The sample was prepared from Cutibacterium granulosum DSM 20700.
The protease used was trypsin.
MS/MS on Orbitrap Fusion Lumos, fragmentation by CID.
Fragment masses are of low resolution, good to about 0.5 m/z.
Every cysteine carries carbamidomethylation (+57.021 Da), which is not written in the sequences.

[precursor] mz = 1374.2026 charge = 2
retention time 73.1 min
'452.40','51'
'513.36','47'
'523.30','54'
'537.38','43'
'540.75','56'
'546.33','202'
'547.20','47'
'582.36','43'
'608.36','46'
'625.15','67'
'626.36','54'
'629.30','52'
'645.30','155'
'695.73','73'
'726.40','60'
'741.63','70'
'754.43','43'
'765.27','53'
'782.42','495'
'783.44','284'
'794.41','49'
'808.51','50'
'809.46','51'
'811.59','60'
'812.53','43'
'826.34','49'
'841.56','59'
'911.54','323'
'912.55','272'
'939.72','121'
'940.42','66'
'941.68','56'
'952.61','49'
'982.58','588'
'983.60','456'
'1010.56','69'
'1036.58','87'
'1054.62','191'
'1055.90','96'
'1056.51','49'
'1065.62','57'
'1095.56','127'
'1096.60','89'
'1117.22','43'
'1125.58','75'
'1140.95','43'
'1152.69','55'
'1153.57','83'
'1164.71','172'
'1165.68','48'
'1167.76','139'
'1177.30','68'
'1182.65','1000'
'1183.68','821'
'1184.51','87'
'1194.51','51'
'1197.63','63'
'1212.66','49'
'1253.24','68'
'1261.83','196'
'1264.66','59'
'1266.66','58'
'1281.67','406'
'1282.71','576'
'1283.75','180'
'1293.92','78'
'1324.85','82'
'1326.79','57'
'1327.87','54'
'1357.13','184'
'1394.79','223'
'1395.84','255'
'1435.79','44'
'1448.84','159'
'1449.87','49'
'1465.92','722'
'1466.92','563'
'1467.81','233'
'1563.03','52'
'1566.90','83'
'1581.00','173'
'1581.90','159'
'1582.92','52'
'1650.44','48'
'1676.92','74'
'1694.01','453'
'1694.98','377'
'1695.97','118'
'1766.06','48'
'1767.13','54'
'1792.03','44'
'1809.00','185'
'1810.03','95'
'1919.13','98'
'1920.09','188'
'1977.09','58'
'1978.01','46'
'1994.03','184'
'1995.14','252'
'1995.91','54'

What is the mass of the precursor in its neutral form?
The expression (m/z − 1.00728) × 2 evaluates to 2746.391 Da.

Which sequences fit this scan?
  ILGAAAEQGQDLDALVSLAEHVNEAGR	very strong

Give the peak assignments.
546.33: y5, 547.20: y5 iso1, 608.36: b7-H2O, 645.30: y6, 726.40: a8, 754.43: b8, 782.42: y7, 783.44: y7 iso1, 794.41: b9-NH3, 811.59: b9, 911.54: y8, 939.72: b10, 982.58: y9, 983.60: y9 iso1, 1036.58: b11-H2O, 1054.62: b11, 1095.56: y10, 1096.60: y10 iso1, 1164.71: y11-H2O, 1167.76: b12, 1182.65: y11, 1183.68: y11 iso1, 1281.67: y12, 1282.71: b13, 1283.75: b13 iso1, 1394.79: y13, 1448.84: b15-H2O or y14-NH3, 1465.92: y14, 1581.00: y15, 1581.90: y15 iso1, 1676.92: y16-NH3, 1694.01: y16, 1694.98: y16 iso1, 1766.06: b18, 1767.13: b18 iso1, 1792.03: y17-NH3, 1809.00: y17, 1810.03: y17 iso1, 1919.13: y18-H2O, 1920.09: y18-NH3, 1977.09: y19-NH3, 1978.01: y19-NH3 iso1, 1994.03: y19, 1995.14: y19 iso1

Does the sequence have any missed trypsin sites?
No.

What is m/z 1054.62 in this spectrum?
At m/z 1054.62 the ion is b11, which denotes the first 11 residues (ILGAAAEQGQD), charge 1+.